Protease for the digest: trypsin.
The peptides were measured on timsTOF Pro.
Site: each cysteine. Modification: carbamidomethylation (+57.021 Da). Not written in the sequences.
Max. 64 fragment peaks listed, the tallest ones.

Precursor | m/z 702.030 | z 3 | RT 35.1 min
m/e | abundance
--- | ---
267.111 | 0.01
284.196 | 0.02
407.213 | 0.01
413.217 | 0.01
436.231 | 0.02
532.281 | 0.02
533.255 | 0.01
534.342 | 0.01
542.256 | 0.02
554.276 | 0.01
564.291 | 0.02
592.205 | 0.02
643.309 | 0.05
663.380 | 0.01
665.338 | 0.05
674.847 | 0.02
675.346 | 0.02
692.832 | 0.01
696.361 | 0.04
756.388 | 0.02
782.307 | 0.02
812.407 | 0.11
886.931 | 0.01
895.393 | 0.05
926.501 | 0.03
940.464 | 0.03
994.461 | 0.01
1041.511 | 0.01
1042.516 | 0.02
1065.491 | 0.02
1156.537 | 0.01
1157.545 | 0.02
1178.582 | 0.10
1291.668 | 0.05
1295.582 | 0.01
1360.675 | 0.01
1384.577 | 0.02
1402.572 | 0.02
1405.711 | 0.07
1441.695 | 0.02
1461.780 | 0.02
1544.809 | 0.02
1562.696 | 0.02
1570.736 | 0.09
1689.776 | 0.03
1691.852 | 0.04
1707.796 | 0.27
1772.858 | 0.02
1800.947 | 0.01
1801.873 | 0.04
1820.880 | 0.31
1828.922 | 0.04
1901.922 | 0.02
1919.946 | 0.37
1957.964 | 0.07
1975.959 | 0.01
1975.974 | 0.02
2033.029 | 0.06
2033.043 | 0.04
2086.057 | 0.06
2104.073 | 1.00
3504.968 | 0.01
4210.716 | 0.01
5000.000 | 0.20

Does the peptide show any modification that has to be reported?
Negative.

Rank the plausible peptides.
ALVLHEREDDLGLTEHEK (very strong)

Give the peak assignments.
internal-HE = 267.11, b3 = 284.20, y7++ = 407.21, y3 = 413.22, b9++ = 532.28, b5 = 534.34, y4 = 542.26, y5 = 643.31, b6 = 663.38, b12++ = 674.85, b12++ isotope = 675.35, precursor-NH3+++ = 696.36, y6 = 756.39, y8 = 926.50, y9 = 1041.51, y10 = 1156.54, b10 = 1178.58, b11 = 1291.67, y12 = 1441.70, b13 = 1461.78, b14-H2O = 1544.81, y13 = 1570.74, y14-H2O = 1689.78, b15 = 1691.85, y14 = 1707.80, y15 = 1820.88, b16 = 1828.92, y16-H2O = 1901.92, y16 = 1919.95, b17 = 1957.96, y17 = 2033.03, precursor = 2104.07

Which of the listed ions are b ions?
b3, b5, b6, b9, b10, b11, b12, b13, b15, b16 and b17.